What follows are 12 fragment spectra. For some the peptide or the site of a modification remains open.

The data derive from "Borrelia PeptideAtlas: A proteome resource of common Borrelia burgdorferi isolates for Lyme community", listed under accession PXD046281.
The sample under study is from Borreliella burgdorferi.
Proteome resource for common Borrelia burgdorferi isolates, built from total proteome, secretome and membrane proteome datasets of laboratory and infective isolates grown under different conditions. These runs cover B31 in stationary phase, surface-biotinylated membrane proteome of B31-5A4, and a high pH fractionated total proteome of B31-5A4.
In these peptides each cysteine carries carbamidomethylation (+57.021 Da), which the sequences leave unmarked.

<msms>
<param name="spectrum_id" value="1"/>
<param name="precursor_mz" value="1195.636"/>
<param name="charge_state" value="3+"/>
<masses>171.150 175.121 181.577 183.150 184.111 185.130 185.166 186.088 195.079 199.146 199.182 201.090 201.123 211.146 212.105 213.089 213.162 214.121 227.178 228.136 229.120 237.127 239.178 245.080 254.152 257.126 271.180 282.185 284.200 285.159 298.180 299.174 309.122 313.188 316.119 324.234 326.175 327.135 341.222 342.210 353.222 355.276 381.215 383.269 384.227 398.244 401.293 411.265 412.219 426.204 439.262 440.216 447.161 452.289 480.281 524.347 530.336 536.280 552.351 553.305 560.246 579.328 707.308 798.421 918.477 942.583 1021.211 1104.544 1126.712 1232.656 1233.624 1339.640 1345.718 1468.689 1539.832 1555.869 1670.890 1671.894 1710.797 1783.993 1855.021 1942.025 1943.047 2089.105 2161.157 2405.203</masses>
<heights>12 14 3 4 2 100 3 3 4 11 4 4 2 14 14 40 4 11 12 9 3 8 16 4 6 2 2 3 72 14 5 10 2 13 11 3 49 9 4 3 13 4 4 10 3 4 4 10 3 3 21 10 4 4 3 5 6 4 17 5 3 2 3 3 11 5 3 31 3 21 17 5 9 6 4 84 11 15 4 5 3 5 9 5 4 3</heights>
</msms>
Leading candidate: no peptide assigned
Precursor neutral mass: 3583.886 Da

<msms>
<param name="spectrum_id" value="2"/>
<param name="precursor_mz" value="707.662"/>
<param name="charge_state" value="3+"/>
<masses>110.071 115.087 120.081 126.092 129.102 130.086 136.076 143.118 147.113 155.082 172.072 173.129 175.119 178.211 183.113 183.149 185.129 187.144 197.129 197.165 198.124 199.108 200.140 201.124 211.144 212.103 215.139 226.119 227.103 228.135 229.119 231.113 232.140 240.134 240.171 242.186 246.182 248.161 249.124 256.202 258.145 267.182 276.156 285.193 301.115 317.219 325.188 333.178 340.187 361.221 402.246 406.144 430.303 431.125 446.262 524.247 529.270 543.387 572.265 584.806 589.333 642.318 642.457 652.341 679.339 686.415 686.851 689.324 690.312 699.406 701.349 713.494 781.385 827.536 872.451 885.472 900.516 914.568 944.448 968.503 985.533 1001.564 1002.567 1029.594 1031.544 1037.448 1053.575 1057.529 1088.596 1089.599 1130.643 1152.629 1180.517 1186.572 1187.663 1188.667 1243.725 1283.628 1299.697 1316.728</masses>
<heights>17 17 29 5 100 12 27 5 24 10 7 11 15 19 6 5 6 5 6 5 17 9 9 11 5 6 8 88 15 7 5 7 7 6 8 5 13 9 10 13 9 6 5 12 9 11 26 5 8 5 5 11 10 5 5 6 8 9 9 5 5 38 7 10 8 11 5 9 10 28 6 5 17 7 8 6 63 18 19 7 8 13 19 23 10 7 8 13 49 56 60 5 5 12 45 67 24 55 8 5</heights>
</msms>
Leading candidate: EFM(+15.99)NGEIPELYEKYEGR as its M+1 isotope, probability 90%
Mods: oxidation on M3 | Molecular formula: C94H138N22O32S | Bond coverage: 9 of 16 | Precursor neutral mass: 2119.964 Da (M+1 peak)
Annotation: 120.081 -> immonium F; 136.076 -> immonium Y; 175.119 -> y1; 232.140 -> y2; 249.124 -> a2; 406.144 -> b3-H2O; 524.247 -> y4; 529.270 -> y8^2; 642.318 -> y10^2; 652.341 -> y5; 781.385 -> y6; 944.448 -> y7; 1057.529 -> y8; 1186.572 -> y9; 1283.628 -> y10

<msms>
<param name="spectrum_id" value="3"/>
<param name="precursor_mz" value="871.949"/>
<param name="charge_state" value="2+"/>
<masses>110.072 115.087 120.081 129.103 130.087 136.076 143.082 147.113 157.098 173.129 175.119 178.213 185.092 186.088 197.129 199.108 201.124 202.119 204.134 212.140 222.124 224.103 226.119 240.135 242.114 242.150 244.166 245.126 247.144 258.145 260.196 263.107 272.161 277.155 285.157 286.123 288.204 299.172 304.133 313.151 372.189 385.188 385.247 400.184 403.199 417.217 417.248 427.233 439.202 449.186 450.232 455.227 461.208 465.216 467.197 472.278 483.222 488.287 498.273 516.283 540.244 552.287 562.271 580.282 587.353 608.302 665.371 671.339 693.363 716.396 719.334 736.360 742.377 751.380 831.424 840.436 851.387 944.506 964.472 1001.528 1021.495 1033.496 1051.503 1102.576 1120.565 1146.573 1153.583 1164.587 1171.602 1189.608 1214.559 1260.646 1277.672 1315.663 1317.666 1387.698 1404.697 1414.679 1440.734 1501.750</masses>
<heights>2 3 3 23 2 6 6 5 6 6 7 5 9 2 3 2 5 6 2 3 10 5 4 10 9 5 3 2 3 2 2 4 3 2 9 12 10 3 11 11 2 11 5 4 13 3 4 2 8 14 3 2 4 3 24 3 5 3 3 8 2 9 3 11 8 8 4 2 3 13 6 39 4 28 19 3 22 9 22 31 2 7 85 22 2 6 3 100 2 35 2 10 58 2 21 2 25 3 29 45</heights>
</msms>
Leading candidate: AAVPSGASTGIN(+0.98)EAVELR, probability 99%
Mods: deamidation on N12 | Molecular formula: C73H123N21O28 | Bond coverage: 15 of 17 | Precursor neutral mass: 1741.883 Da
Annotation: 115.087 -> a2; 143.082 -> b2; 175.119 -> y1; 224.103 -> int(PSG-H2O); 242.114 -> int(PSG); 242.150 -> b3; 272.161 -> int(TGI); 288.204 -> y2; 313.151 -> int(PSGA); 400.184 -> int(PSGAS); 417.248 -> y3; 587.353 -> y5; 716.396 -> y6; 742.377 -> b9; 751.380 -> y15^2; 831.424 -> y7; 944.506 -> y8; 1001.528 -> y9; 1102.576 -> y10; 1171.602 -> y11-H2O; 1189.608 -> y11; 1260.646 -> y12; 1317.666 -> y13; 1404.697 -> y14; 1501.750 -> y15

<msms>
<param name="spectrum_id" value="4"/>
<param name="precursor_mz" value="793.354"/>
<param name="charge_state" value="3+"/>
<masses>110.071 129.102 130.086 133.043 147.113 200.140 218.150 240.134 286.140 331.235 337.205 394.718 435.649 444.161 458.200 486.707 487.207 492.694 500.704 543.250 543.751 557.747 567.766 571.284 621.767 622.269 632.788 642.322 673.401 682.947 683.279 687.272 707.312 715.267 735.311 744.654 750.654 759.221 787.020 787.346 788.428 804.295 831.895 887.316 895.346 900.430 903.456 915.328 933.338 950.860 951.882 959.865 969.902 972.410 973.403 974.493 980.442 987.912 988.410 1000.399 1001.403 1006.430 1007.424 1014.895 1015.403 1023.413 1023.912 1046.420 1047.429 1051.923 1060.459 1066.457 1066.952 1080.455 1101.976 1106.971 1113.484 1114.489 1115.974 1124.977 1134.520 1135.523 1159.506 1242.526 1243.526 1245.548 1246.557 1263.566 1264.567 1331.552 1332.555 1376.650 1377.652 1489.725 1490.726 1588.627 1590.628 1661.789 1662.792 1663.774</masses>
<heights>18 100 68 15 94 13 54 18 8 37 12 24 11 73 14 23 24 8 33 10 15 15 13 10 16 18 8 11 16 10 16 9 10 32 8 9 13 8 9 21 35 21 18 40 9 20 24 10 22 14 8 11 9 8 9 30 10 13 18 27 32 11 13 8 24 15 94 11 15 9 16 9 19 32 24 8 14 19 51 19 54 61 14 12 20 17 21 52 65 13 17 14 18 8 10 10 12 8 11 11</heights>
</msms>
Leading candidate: KECCHGDLLECADDRADLAK as its M+2 isotope, probability 99%
Mods: only the fixed ones | Molecular formula: C94H154N30O36S3 | Bond coverage: 12 of 19 | Precursor neutral mass: 2377.040 Da (M+2 peak)
Annotation: 110.071 -> immonium H; 129.102 -> y1-H2O; 130.086 -> y1-NH3; 133.043 -> immonium C(cam); 147.113 -> y1; 200.140 -> y2-H2O; 218.150 -> y2; 240.134 -> b2-H2O; 286.140 -> int(GDL); 331.235 -> y3; 337.205 -> y6^2; 394.718 -> y7^2; 435.649 -> b7-NH3^2; 444.161 -> b7^2; 458.200 -> int(ADDR); 500.704 -> b8^2; 567.766 -> y10^2; 621.767 -> b10^2; 622.269 -> b10^2 isotope; 673.401 -> y6; 687.272 -> a5; 715.267 -> b5; 788.428 -> y7; 887.316 -> b7; 903.456 -> y8; 972.410 -> a8; 973.403 -> a8 isotope; 974.493 -> y9; 1000.399 -> b8; 1001.403 -> b8 isotope; 1014.895 -> b17-NH3^2; 1015.403 -> b17-NH3^2 isotope; 1023.413 -> b17^2; 1023.912 -> b17^2 isotope; 1113.484 -> b9; 1114.489 -> b9 isotope; 1115.974 -> y19-NH3^2; 1134.520 -> y10; 1135.523 -> y10 isotope; 1242.526 -> b10; 1243.526 -> b10 isotope; 1245.548 -> y11-H2O; 1246.557 -> y11-H2O isotope; 1263.566 -> y11; 1264.567 -> y11 isotope; 1376.650 -> y12; 1377.652 -> y12 isotope; 1489.725 -> y13; 1490.726 -> y13 isotope; 1588.627 -> b13; 1661.789 -> y15; 1662.792 -> y15 isotope; 1663.774 -> y15 2nd isotope

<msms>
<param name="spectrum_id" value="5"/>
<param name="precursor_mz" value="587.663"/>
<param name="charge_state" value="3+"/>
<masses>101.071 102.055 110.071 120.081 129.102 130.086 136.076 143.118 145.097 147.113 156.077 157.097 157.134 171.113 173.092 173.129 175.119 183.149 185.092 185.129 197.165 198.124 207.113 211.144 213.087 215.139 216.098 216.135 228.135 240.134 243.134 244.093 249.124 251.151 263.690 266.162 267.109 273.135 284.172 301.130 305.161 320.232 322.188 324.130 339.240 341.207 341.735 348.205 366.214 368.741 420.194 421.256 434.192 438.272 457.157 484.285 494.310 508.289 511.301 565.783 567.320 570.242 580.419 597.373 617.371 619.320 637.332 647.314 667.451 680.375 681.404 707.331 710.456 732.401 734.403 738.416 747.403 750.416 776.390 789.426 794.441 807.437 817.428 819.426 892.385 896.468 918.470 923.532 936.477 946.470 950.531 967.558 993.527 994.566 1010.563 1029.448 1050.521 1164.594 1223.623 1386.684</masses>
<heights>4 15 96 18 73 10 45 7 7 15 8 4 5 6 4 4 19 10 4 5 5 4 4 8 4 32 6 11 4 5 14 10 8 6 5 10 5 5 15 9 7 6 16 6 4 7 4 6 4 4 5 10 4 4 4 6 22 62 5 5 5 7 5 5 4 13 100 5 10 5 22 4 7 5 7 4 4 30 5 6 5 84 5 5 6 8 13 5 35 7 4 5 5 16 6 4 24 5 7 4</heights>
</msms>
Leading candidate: (+42.01)-SKKPLLNEGLESVFR as its M+2 isotope, probability 55%; else (+42.01)-SKKPLLN(+0.98)EGLESVFR as its M+1 isotope, probability 30%
Precursor neutral mass: 1759.967 Da (M+2 peak)
Annotation, taking the likeliest candidate: 102.055 -> a1; 120.081 -> immonium F; 175.119 -> y1; 240.134 -> b2-H2O; 305.161 -> y2-NH3; 322.188 -> y2; 339.240 -> int(KPL); 421.256 -> y3; 438.272 -> int(PLLN); 508.289 -> y4; 567.320 -> int(PLLNE); 619.320 -> y5-H2O; 637.332 -> y5; 732.401 -> y6-H2O; 750.416 -> y6; 789.426 -> y7-H2O; 807.437 -> y7; 918.470 -> y8-H2O; 936.477 -> y8; 1050.521 -> y9

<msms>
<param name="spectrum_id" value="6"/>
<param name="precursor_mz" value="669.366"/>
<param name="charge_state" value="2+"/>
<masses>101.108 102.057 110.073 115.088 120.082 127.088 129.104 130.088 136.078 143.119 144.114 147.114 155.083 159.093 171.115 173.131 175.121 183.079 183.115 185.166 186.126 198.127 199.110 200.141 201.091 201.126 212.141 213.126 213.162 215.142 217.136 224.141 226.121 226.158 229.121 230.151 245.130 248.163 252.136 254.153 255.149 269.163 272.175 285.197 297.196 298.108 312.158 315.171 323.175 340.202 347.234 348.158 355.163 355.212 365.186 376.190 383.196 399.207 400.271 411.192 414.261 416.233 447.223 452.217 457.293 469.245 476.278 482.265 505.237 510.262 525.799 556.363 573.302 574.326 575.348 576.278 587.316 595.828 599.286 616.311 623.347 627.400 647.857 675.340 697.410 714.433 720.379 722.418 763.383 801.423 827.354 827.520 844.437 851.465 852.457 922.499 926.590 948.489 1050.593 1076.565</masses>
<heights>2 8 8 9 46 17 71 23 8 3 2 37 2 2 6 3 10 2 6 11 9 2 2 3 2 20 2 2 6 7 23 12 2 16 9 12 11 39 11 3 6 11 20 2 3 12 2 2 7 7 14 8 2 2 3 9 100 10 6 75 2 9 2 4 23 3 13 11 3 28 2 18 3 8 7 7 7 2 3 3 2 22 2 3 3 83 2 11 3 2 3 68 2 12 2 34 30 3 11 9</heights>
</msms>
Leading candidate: (+42.01)-FPKAEFVEVTK as its M+1 isotope, probability 99%
Mods: acetylation on the N-terminus | Molecular formula: C64H97N13O18 | Bond coverage: 10 of 10 | Precursor neutral mass: 1336.717 Da (M+1 peak)
Annotation: 101.108 -> immonium K; 102.057 -> immonium E; 120.082 -> immonium F; 129.104 -> y1-H2O; 130.088 -> y1-NH3; 147.114 -> y1; 230.151 -> y2-H2O; 248.163 -> y2; 297.196 -> int(PKA); 347.234 -> y3; 348.158 -> int(AEF); 376.190 -> int(EFV); 447.223 -> int(AEFV); 469.245 -> b4-NH3; 476.278 -> y4; 505.237 -> int(EFVE); 525.799 -> y9^2; 573.302 -> int(PKAEF); 574.326 -> y10^2; 575.348 -> y5; 722.418 -> y6; 844.437 -> b7-NH3; 851.465 -> y7; 852.457 -> y7 isotope; 922.499 -> y8; 1050.593 -> y9

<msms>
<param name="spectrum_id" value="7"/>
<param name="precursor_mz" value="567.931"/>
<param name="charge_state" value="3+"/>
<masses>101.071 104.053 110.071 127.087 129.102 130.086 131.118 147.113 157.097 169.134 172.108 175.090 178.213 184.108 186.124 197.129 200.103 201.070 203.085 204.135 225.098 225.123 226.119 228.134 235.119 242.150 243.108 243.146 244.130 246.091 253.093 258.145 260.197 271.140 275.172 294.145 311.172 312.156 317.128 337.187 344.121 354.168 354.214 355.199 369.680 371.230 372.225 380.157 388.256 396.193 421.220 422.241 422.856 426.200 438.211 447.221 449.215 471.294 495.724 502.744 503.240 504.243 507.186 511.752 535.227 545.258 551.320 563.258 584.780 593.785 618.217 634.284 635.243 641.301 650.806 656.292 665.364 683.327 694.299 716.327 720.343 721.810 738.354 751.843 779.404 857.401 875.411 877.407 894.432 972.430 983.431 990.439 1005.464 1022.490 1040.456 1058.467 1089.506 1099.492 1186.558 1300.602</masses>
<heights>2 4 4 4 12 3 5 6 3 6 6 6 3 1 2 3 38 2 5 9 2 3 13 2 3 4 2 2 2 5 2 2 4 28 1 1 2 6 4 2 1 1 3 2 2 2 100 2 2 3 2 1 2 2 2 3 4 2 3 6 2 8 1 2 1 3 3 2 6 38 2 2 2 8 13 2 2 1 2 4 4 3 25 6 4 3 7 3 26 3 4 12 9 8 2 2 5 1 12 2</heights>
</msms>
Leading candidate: (+42.01)-GVAMNPVDHPHGGGEGK as its M+1 isotope, probability 99%
Mods: acetylation on the N-terminus | Molecular formula: C71H109N23O24S | Bond coverage: 13 of 16 | Precursor neutral mass: 1700.771 Da (M+1 peak)
Annotation: 104.053 -> immonium M; 110.071 -> immonium H; 129.102 -> y1-H2O; 130.086 -> y1-NH3; 147.113 -> y1; 186.124 -> y2-H2O; 204.135 -> y2; 242.150 -> a3; 311.172 -> int(NPV); 312.156 -> int(PVD); 317.128 -> int(AMN); 369.680 -> y8^2; 426.200 -> int(NPVD); 438.211 -> y9^2; 447.221 -> y5; 449.215 -> int(PVDH); 495.724 -> y10^2; 504.243 -> y6; 535.227 -> int(PHGGGE); 545.258 -> y11^2; 584.780 -> y12-H2O^2; 593.785 -> y12^2; 641.301 -> y7; 650.806 -> y13^2; 683.327 -> int(PVDHPH); 716.327 -> y14^2; 720.343 -> y8-H2O; 738.354 -> y8; 751.843 -> y15^2; 857.401 -> y9-H2O; 875.411 -> y9; 972.430 -> y10-H2O; 990.439 -> y10; 1089.506 -> y11; 1186.558 -> y12; 1300.602 -> y13

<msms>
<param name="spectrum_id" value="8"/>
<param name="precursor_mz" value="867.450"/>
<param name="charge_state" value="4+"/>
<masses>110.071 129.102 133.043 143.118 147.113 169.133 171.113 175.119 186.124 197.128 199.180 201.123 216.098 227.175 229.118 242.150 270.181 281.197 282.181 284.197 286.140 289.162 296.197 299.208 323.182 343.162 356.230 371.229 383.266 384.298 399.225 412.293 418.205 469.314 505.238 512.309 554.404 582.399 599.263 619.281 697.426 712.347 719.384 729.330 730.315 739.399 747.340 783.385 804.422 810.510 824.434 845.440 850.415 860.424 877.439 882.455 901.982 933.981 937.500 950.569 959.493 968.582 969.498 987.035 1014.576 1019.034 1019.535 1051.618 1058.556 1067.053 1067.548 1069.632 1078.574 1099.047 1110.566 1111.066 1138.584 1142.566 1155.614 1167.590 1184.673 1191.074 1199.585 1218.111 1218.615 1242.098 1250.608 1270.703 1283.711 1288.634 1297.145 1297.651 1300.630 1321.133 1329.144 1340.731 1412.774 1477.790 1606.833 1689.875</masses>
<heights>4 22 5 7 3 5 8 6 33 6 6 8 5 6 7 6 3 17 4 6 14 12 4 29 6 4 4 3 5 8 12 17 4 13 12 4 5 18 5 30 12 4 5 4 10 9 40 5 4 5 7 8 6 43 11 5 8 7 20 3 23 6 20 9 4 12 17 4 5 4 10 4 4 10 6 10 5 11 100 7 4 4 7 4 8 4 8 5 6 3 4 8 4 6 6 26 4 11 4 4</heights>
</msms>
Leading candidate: GKIIGIDLGTTNSCVAIM(+15.99)EHGKPVVIQNSEGGR, probability 99%
Mods: oxidation on M18 | Molecular formula: C146H248N44O49S2 | Bond coverage: 30 of 32 | Precursor neutral mass: 3465.771 Da
Annotation: 110.071 -> immonium H; 133.043 -> immonium C(cam); 143.118 -> int(IG-CO); 169.133 -> int(PV-CO); 171.113 -> int(IG); 175.119 -> y1; 186.124 -> b2; 197.128 -> int(PV); 199.180 -> int(II-CO); 201.123 -> int(ID-CO); 216.098 -> int(TN); 227.175 -> int(II); 229.118 -> int(ID); 242.150 -> int(IQ); 281.197 -> b3-H2O; 282.181 -> b3-NH3; 284.197 -> int(IIG); 286.140 -> int(GID); 289.162 -> y3; 296.197 -> int(PVV); 299.208 -> b3; 323.182 -> int(HGK); 384.298 -> a4; 399.225 -> int(IGID); 412.293 -> b4; 418.205 -> y4; 469.314 -> b5; 505.238 -> y5; 554.404 -> a6; 582.399 -> b6; 619.281 -> y6; 697.426 -> b7; 729.330 -> y7-H2O; 730.315 -> y7-NH3; 739.399 -> y14^2; 747.340 -> y7; 810.510 -> b8; 845.440 -> y16-CH4SO^2; 860.424 -> y8; 877.439 -> y16^2; 901.982 -> y17-CH4SO^2; 933.981 -> y17^2; 937.500 -> y18-CH4SO^2; 950.569 -> b10-H2O; 959.493 -> y9; 968.582 -> b10; 969.498 -> y18^2; 987.035 -> y19-CH4SO^2; 1019.034 -> y19^2; 1019.535 -> y19^2 isotope; 1051.618 -> b11-H2O; 1058.556 -> y10; 1067.053 -> y20-CH4SO^2; 1069.632 -> b11; 1099.047 -> y20^2; 1110.566 -> y21-CH4SO^2; 1111.066 -> y21-CH4SO^2 isotope; 1138.584 -> y11-NH3; 1142.566 -> y21^2; 1155.614 -> y11; 1167.590 -> y22-CH4SO^2; 1191.074 -> y22-NH3^2; 1199.585 -> y22^2; 1270.703 -> b13; 1283.711 -> y12; 1297.145 -> y25-CH4SO^2; 1297.651 -> y25-CH4SO^2 isotope; 1300.630 -> y24^2; 1329.144 -> y25^2; 1340.731 -> y13; 1477.790 -> y14; 1606.833 -> y15; 1689.875 -> y16-CH4SO

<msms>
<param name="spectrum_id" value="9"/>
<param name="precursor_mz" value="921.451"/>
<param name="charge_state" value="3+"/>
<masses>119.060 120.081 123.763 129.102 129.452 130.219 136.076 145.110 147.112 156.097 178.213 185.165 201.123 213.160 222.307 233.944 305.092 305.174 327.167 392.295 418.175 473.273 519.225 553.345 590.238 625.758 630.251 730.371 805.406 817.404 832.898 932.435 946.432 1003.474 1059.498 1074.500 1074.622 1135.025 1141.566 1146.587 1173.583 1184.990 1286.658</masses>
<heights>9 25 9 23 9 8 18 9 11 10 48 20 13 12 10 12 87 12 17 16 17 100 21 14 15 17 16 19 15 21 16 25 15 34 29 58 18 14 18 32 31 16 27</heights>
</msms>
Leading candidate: none found
Precursor neutral mass: 2761.331 Da

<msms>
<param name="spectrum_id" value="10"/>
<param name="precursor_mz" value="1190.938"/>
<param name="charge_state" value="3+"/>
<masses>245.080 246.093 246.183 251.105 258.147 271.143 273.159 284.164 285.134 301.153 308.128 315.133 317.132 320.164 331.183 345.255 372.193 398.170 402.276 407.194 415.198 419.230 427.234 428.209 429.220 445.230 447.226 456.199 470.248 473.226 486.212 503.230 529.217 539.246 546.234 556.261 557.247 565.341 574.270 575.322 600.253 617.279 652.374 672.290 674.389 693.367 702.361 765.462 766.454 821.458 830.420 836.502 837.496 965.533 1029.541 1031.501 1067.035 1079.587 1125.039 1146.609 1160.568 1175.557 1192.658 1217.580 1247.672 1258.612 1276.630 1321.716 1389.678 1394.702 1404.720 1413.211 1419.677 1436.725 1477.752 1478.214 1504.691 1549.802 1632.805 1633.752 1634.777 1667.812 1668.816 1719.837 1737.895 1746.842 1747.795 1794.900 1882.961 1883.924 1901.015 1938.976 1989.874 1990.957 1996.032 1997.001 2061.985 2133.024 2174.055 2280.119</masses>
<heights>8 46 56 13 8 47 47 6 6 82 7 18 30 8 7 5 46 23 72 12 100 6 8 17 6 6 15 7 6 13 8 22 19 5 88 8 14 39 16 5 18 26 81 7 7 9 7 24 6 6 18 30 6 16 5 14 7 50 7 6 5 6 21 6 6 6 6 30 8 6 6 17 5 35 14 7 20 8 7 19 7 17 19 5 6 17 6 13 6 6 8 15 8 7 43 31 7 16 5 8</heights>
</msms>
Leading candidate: (+42.01)-TGVN(+0.98)MAKPVSYVFHGGSGSTIDEINEALSYGVVK as its M+1 isotope, probability 99%
Mods: acetylation on the N-terminus and deamidation on N4 | Molecular formula: C158H245N39O53S | Bond coverage: 23 of 33 | Precursor neutral mass: 3569.792 Da (M+1 peak)
Annotation: 245.080 -> int(DE); 246.183 -> y2; 251.105 -> int(SY); 284.164 -> int(PVS); 285.134 -> int(FH); 308.128 -> int(SYG); 315.133 -> int(NEA); 320.164 -> int(YGV); 331.183 -> int(MAK); 345.255 -> y3; 398.170 -> b4-NH3; 402.276 -> y4; 407.194 -> int(SYGV); 415.198 -> b4; 419.230 -> int(YGVV); 447.226 -> int(PVSY); 529.217 -> b5-NH3; 546.234 -> b5; 565.341 -> y5; 600.253 -> b6-NH3; 617.279 -> b6; 652.374 -> y6; 693.367 -> int(PVSYVF); 765.462 -> y7; 766.454 -> y7 isotope; 836.502 -> y8; 837.496 -> y8 isotope; 965.533 -> y9; 1067.035 -> y21^2; 1079.587 -> y10; 1125.039 -> b22^2; 1192.658 -> y11; 1321.716 -> y12; 1394.702 -> b27-NH3^2; 1404.720 -> y27-NH3^2; 1413.211 -> y27^2; 1419.677 -> b13-H2O; 1436.725 -> y13; 1549.802 -> y14; 1632.805 -> y15-H2O; 1719.837 -> y16-H2O; 1737.895 -> y16; 1794.900 -> y17; 1938.976 -> y19; 1996.032 -> y20; 2133.024 -> y21; 2280.119 -> y22

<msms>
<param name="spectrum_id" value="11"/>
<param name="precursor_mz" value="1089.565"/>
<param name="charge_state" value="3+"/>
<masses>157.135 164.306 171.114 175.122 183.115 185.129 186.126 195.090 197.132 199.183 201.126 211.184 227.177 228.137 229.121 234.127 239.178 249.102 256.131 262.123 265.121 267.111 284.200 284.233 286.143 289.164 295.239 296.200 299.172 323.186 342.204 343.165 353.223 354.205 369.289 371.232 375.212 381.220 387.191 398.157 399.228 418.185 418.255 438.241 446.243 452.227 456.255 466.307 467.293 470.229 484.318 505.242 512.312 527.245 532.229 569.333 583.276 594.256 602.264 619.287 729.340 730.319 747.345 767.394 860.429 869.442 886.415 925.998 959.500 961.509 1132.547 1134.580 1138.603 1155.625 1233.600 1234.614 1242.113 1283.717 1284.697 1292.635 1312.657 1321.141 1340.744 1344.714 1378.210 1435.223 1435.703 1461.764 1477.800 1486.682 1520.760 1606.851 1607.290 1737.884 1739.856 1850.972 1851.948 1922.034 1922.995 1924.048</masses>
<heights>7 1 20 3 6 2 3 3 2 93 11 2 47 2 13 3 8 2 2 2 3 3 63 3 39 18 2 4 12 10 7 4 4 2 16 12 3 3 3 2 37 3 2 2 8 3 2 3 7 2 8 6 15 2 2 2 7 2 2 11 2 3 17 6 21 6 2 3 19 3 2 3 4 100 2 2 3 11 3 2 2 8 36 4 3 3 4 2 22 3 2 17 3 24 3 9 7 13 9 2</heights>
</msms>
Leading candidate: IIGIDLGTTNSCVAIMEHGKPVVIQNSEGGR as its M+1 isotope, probability 95%
Mods: only the fixed ones | Molecular formula: C138H233N41O46S2 | Bond coverage: 23 of 30 | Precursor neutral mass: 3265.673 Da (M+1 peak)
Annotation: 157.135 -> int(AI-CO); 171.114 -> int(IG); 175.122 -> y1; 185.129 -> int(AI); 186.126 -> int(GK); 195.090 -> int(HG); 197.132 -> int(PV); 199.183 -> a2; 201.126 -> int(ID-CO); 227.177 -> b2; 229.121 -> int(ID); 249.102 -> int(EH-H2O); 267.111 -> int(EH); 284.200 -> b3; 286.143 -> int(GID); 289.164 -> y3; 296.200 -> int(PVV); 323.186 -> int(HGK); 342.204 -> int(IDL); 387.191 -> int(DLGT); 398.157 -> int(MEH); 399.228 -> int(IGID); 418.185 -> int(SCVA); 452.227 -> int(EHGK); 484.318 -> a5; 505.242 -> y5; 512.312 -> b5; 602.264 -> y6-NH3; 619.287 -> y6; 729.340 -> y7-H2O; 730.319 -> y7-NH3; 747.345 -> y7; 860.429 -> y8; 869.442 -> y16^2; 925.998 -> y17^2; 959.500 -> y9; 961.509 -> y18^2; 1134.580 -> y21^2; 1138.603 -> y11-NH3; 1155.625 -> y11; 1233.600 -> y23-NH3^2; 1242.113 -> y23^2; 1283.717 -> y12; 1292.635 -> y24^2; 1312.657 -> y25-NH3^2; 1321.141 -> y25^2; 1340.744 -> y13; 1435.223 -> y27^2; 1435.703 -> y27^2 isotope; 1477.800 -> y14; 1606.851 -> y15; 1737.884 -> y16; 1850.972 -> y17; 1851.948 -> y17 isotope; 1922.034 -> y18

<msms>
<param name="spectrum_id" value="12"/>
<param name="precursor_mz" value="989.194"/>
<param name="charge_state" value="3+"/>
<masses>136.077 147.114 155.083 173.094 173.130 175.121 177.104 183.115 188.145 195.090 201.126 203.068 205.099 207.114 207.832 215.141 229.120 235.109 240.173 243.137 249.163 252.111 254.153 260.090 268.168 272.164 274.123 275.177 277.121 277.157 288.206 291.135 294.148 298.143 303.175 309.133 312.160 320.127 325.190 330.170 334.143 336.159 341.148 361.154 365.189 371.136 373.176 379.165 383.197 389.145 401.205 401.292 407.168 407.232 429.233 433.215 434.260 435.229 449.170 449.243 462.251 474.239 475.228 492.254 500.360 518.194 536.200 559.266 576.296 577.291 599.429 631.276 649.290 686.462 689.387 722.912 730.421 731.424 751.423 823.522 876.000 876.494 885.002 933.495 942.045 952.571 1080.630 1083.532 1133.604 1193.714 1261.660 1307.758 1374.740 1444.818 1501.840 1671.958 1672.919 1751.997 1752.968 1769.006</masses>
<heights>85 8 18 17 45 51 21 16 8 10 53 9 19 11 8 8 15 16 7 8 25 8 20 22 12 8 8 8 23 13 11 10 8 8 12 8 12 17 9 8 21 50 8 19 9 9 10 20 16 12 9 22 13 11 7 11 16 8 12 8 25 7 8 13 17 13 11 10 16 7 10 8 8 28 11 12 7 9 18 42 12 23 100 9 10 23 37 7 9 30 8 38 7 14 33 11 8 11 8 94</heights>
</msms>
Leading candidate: no reliable match
Precursor neutral mass: 2964.560 Da